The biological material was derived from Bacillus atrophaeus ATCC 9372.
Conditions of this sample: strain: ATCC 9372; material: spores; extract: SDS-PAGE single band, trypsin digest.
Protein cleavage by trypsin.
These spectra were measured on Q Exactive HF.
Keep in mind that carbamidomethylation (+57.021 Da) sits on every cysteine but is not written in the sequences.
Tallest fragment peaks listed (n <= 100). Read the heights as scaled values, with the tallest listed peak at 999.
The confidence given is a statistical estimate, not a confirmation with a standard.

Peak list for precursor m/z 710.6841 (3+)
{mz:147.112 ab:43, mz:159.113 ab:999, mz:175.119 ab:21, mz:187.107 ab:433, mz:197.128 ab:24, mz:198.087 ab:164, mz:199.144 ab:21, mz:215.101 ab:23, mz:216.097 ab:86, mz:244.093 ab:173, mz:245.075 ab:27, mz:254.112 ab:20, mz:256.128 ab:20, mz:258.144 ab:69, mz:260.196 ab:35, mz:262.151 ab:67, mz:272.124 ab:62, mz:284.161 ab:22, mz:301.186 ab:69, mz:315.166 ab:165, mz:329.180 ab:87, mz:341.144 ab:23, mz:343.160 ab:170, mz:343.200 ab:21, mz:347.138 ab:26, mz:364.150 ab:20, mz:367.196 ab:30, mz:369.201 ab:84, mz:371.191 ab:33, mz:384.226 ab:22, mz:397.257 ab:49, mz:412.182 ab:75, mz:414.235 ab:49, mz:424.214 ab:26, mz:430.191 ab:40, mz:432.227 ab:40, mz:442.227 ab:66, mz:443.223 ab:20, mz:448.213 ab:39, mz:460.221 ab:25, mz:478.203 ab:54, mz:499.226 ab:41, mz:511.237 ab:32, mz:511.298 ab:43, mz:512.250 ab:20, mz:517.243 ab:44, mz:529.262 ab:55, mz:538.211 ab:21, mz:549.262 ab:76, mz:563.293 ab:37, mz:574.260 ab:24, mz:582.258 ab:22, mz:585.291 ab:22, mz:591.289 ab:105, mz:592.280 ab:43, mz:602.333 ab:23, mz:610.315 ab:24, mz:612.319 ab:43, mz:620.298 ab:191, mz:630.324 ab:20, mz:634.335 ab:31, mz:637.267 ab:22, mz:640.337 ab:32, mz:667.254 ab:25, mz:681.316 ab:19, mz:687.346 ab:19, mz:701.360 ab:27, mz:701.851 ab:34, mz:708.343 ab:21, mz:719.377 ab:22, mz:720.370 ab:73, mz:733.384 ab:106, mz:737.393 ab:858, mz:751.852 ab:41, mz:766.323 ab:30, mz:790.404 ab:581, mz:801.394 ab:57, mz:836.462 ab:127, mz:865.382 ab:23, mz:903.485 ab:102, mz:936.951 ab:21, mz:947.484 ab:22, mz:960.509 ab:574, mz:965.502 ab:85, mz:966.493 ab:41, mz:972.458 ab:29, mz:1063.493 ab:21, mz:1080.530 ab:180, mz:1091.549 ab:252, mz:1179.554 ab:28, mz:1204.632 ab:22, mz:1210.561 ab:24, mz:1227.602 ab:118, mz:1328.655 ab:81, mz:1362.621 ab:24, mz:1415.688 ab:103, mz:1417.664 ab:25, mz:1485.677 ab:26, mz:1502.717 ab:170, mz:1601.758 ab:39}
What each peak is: 147.112 = y1, 260.196 = y2, 397.257 = y3, 511.298 = y4, 640.337 = y5, 737.393 = y6, 369.201 = y6++, 836.462 = y7, 965.502 = y8, 1080.530 = y9, 1227.602 = y10, 1328.655 = y11, 1415.688 = y12, 708.343 = y12++, 1502.717 = y13, 751.852 = y13++, 1601.758 = y14, 801.394 = y14++, 936.951 = y17++, 972.458 = y18++, 187.107 = b2, 258.144 = b3, 315.166 = b4, 430.191 = b5, 529.262 = b6, 719.377 = y6-H2O, 720.370 = y6-NH3, 947.484 = y8-H2O, 1063.493 = y9-NH3, 1210.561 = y10-NH3, 1485.677 = y13-NH3, 412.182 = b5-H2O, 610.315 = b7-H2O, 159.113 = a2, 197.128 = int VP, 199.144 = int VV, 215.101 = int DV, 216.097 = int EN-CO, 244.093 = int EN, 245.075 = int DE, 272.124 = int GDV, 341.144 = int PEN, 343.160 = int VAGD, 364.150 = int TFD, 371.191 = int GDVV, 478.203 = int PENH, 591.289 = int PENHI
Leading candidate: SVAGDVVSSTFDEVPENHIK (0.99)
Modifications: none; Formula: C92H144N24O34; Calculated mass: 2129.0277 Da; Explained intensity: 59%; Bond coverage: 18 of 19; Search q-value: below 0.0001; Source protein: Transcription termination factor Rho (rho, A0ABM5M231); Location: 221-240; Neutral mass: 2129.030 Da; Order taken from the database: S1-V2